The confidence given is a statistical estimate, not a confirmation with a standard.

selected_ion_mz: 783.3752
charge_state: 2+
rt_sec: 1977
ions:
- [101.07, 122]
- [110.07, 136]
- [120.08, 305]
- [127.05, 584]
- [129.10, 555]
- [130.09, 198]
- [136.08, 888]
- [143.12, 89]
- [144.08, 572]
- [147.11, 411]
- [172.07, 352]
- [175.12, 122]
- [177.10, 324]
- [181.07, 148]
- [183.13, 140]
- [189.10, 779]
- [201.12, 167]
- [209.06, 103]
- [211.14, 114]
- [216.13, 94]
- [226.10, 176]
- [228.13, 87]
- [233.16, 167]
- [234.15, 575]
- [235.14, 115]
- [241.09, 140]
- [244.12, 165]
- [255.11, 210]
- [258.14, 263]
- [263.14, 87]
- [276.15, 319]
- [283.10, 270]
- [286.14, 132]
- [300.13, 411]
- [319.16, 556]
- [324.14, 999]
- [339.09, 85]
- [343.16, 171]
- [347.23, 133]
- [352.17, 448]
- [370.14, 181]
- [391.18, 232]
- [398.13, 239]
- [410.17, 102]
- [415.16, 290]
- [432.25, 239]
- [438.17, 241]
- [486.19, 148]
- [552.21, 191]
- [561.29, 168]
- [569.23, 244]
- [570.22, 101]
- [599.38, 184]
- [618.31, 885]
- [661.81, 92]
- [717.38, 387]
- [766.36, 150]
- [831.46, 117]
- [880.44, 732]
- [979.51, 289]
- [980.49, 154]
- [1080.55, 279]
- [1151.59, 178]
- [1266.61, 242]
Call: (cam)-NQDATVYVGGLDEK, moderate, 80%
Neutral mass: 1564.736 Da
What each peak is:
276.15  y2
391.18  y3
561.29  y5
618.31  y6
717.38  y7
880.44  y8
979.51  y9
1080.55  y10
1151.59  y11
1266.61  y12
172.07  b1
300.13  b2
415.16  b3
486.19  b4
130.09  y1-NH3
258.14  y2-H2O
283.10  b2-NH3
398.13  b3-NH3
569.23  b5-H2O
144.08  a1
201.12  int TV
228.13  int GGL
235.14  int VY-CO
263.14  int VY
286.14  int GLD
343.16  int GGLD
101.07  imm. Q
136.08  imm. Y

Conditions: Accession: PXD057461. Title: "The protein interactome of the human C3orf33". The sample was taken from Homo sapiens. Protein digestion was performed with trypsin. The instrument in this experiment was Q Exactive.